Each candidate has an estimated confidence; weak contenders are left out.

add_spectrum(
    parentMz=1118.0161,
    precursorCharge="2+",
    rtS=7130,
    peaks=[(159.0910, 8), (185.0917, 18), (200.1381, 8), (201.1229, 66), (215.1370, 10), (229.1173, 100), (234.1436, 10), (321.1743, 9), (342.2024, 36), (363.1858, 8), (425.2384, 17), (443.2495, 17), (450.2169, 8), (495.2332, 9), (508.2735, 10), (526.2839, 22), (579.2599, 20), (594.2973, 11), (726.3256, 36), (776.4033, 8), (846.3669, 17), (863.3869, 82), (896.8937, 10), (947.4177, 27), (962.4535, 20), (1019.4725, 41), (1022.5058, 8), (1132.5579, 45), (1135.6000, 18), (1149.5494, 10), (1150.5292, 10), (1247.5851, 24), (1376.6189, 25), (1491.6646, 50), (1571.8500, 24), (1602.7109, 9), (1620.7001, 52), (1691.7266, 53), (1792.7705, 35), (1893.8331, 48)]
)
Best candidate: DIITTAEDEDLGVHFEESSK (near certain, 99%)
Modifications: none
Molecular formula: C95H147N23O39
Backbone bonds with an ion: 17 of 19
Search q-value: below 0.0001
From protein: X-ray repair cross-complementing protein 6 (Xrcc6, P23475)
Peak labels: 229.1173 (b2), 863.3869 (y7), 201.1229 (a2), 1691.7266 (y15), 1620.7001 (y14), 1491.6646 (y13), 1893.8331 (y17), 1132.5579 (y10), 1019.4725 (y9), 342.2024 (b3), 726.3256 (y6), 1792.7705 (y16), 947.4177 (y17^2), 1376.6189 (y12), 1247.5851 (y11), 526.2839 (b5-H2O), 579.2599 (y5), 962.4535 (y8), 425.2384 (b4-H2O), 846.3669 (y15^2), 443.2495 (b4), 215.1370 (internal IT), 234.1436 (y2), 896.8937 (y16^2), 321.1743 (y3), 450.2169 (y4)

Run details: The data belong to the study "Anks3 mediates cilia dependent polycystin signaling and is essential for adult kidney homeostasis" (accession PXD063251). The specimen is from Mus musculus. The sample: strain: Pkd1 flox/flox; Pax8rtTA; TetOCre; material: primary kidney cell culture; extract: anti-Anks3 immunoprecipitate, 75 kDa gel band. Cleavage enzyme: trypsin. Instrument used: Q Exactive Plus.